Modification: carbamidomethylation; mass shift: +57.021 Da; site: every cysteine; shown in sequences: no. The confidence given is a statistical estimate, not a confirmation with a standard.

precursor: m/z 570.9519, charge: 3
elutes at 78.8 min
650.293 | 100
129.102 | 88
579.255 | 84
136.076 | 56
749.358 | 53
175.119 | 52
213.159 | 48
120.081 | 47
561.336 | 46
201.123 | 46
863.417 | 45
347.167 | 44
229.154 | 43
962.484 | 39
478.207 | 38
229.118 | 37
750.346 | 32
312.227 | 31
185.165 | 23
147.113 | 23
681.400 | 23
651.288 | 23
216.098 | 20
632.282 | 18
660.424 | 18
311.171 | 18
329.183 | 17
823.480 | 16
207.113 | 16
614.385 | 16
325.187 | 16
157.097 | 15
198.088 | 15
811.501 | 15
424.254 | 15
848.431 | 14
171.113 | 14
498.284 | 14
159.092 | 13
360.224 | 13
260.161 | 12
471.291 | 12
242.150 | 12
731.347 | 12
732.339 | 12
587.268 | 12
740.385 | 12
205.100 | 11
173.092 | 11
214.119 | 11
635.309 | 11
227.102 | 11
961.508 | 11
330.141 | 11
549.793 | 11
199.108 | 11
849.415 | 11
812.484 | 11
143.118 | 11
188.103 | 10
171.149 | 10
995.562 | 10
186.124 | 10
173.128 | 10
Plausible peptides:
#1 VEDDKYLVVATMGDR [99%]
Calculated monoisotopic mass: 1709.8294 Da | Precursor mass error: +2.6 ppm | Matched intensity: 52% | Backbone bonds with an ion: 10 of 14 | Measured neutral mass: 1709.834 Da | Order taken from the database: V1-E2, D3-K5, G13-D14
Matched peaks: y1 = 175.119; y3 = 347.167; y4 = 478.207; y5 = 579.255; y6 = 650.293; y7 = 749.358; y8 = 848.431; y9 = 961.508; b2 = 229.118; b5 = 587.268; b7 = 863.417; b8 = 962.484; y3-NH3 = 330.141; y6-H2O = 632.282; y7-H2O = 731.347; y7-NH3 = 732.339; a2 = 201.123; internal VA-CO = 143.118; internal VA = 171.113; internal AT = 173.092; internal LV-CO = 185.165; internal LV = 213.159; internal LVV = 312.227; Imm-Y = 136.076

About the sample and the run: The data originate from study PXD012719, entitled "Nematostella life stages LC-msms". The sample comes from Nematostella vectensis. Digestion protease: trypsin. Which instrument and fragmentation? Q Exactive and HCD.